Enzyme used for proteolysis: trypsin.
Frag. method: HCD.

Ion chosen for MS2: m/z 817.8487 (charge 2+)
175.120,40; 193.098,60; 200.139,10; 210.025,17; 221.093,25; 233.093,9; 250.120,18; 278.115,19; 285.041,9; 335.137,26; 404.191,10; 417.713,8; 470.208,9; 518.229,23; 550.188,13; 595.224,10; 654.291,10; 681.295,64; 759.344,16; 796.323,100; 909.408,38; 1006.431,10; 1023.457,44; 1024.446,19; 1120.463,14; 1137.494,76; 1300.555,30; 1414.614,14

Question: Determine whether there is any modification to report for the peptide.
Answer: No.

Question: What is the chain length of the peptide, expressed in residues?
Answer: It has 13 residues.

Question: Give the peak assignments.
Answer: 175.12 y1 +R; 404.19 y3 +ND; 518.23 y4 +N; 681.30 y5 +Y; 796.32 y6 +D; 909.41 y7 +I; 1023.46 y8 +N; 1137.49 y9 +N; 1300.56 y10 +Y; 1414.61 y11 +N; 221.09 b2 +GY; 335.14 b3 +N; 1006.43 y8-NH3; 1120.46 y9-NH3; 595.22 b5-NH3; 193.10 a2; 250.12 internal-YN-CO; 278.12 internal-YN

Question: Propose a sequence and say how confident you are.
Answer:
#1 GYNYNNIDYNNDR (99%)

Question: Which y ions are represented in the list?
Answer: y1, y3, y4, y5, y6, y7, y8, y9, y10 and y11.

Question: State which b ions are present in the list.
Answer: b2 and b3.